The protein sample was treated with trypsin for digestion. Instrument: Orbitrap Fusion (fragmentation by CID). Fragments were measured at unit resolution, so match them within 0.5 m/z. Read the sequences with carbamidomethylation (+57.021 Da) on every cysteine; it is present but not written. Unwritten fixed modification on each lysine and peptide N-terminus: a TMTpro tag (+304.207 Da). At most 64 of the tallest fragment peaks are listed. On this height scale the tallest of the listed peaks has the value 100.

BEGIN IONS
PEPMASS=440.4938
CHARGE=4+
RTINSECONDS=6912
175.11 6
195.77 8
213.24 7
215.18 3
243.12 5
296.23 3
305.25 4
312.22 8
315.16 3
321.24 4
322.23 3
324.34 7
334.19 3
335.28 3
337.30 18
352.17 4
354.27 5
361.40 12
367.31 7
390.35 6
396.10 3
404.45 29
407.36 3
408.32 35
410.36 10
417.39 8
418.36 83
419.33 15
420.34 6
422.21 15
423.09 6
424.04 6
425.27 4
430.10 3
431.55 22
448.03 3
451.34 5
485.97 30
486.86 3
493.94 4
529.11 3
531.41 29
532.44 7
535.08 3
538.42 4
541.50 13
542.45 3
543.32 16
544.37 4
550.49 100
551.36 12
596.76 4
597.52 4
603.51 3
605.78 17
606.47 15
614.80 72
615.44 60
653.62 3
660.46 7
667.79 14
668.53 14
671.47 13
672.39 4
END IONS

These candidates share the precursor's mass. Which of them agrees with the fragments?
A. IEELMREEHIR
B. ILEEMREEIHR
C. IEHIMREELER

B
How many b and y ions does each candidate match? 17 for A, 20 for B and 12 for C.

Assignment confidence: 0.99
Annotation: {"y1+": 175.11, "y2+": 312.22, "a1+": 390.35, "y9+++": 410.36, "b1+": 418.36, "b1+ M+1": 419.33, "y7++": 485.97, "b2+": 531.41, "b2+ M+1": 532.44, "y8-H2O++": 541.50, "y8++": 550.49, "y9++": 614.80, "b3+": 660.46, "b8++": 667.79, "y10++": 671.47}